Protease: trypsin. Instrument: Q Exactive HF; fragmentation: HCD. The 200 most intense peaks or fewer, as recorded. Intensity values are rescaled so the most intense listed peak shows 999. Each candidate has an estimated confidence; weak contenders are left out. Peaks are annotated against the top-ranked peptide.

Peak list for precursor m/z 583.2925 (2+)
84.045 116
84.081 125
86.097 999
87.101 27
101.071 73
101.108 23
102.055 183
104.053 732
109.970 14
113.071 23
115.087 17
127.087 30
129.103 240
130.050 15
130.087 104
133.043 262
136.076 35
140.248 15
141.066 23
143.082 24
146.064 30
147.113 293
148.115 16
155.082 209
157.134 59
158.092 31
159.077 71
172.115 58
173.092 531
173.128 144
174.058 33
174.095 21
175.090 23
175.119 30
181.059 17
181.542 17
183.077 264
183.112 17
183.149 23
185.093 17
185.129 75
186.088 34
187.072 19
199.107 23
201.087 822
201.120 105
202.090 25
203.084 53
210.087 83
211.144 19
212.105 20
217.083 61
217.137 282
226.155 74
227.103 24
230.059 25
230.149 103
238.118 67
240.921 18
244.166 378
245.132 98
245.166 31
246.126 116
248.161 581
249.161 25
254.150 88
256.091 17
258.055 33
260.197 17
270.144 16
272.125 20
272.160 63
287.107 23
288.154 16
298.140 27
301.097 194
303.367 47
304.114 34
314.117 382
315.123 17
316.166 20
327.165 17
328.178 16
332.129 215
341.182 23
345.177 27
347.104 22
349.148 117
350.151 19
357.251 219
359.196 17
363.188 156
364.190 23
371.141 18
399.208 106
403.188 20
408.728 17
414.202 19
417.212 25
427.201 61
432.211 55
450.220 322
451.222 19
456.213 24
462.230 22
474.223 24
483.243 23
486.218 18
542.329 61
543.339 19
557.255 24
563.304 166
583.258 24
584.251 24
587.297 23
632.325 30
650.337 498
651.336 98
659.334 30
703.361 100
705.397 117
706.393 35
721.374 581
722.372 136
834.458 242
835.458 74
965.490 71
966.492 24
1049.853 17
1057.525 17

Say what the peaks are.
imm L/I 86.097
b2 201.087
imm M 104.053
y7 721.374
y2 248.161
a2 173.092
y6 650.337
b3-H2O 314.117
y4 450.220
y1 147.113
internal ML-CO 217.137
b2-H2O 183.077
y8 834.458
y1-H2O 129.103
b3 332.129
a1 102.055
y5 563.304
y3 363.188
y7 13C 722.372
imm K-NH3 84.081
imm E-H2O 84.045
y1-NH3 130.087
y2-H2O 230.149
y7-H2O 703.361
internal ML 245.132
y6 13C 651.336
internal LAS-H2O 254.150
internal LA 185.129
y8 13C 835.458
internal AS 159.077
y9 965.490
internal LAS 272.160
b4-H2O 427.201
internal DT 217.083
internal LA-CO 157.134
y4-H2O 432.211
internal AM 203.084
internal SDT 304.114
y6-H2O 632.325
y3-H2O 345.177
imm L/I 13C 87.101
y2 13C 249.161
b2 13C 202.090
y9 13C 966.492
internal AS-H2O 141.066
internal AM-CO 175.090
y3 13C 364.190
imm K 101.108
a2 13C 174.095
y4 13C 451.222
internal ASLS 359.196
y8-H2O²⁺ 408.728
b3-H2O 13C 315.123
internal SLS-H2O 270.144
internal SLS 288.154
y1 13C 148.115

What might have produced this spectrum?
{"EAMLASLSDTK": "99%"}

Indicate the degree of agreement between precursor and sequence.
Error in ppm: +0.7 (calculated m/z 583.2921).

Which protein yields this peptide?
Nucleoside-diphosphate kinase (AK5, A0ABI7Y9A9), residues 431 to 441.

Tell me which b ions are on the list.
b2 and b3.

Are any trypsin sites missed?
It has none.